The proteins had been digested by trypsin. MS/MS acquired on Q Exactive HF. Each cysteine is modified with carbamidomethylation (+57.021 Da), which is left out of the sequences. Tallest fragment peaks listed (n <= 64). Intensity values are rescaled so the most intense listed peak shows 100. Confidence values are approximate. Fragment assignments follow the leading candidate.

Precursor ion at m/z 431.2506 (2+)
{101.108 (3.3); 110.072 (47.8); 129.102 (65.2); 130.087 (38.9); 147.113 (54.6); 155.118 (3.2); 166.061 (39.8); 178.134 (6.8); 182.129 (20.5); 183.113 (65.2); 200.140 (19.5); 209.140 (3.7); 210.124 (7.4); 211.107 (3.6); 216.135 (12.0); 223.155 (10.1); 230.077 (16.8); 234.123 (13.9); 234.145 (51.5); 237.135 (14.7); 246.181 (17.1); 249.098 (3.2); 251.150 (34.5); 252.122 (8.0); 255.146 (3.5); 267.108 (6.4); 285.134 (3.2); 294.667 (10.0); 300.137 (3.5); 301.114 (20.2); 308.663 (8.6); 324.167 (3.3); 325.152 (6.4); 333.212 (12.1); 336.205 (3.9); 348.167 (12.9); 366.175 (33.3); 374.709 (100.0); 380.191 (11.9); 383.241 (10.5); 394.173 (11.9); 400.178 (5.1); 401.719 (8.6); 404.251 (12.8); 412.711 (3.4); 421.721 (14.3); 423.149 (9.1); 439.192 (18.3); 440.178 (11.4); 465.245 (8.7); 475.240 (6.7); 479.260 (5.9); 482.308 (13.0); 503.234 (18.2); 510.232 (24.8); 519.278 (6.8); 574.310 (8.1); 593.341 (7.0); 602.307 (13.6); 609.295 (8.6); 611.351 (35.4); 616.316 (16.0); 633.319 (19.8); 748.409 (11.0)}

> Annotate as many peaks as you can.
101.108 immonium K, 110.072 immonium H, 129.102 y1-H2O, 130.087 y1-NH3, 147.113 y1, 223.155 a2, 246.181 y2, 251.150 b2, 308.663 b5++, 336.205 int VHV, 348.167 int HEV-H2O, 366.175 int HEV, 374.709 y6++, 380.191 b3, 383.241 y3, 465.245 int EVHV, 479.260 b4, 482.308 y4, 503.234 int HEVH, 593.341 y5-H2O, 611.351 y5, 616.316 b5, 748.409 y6

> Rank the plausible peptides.
IHEVHVK
Chance of being right: 0.99
Apparently also in the isolation window: QVNDAVSK [z=2] - 234.145 y2, 333.212 y3, 404.251 y4, 519.278 y5, 633.319 y6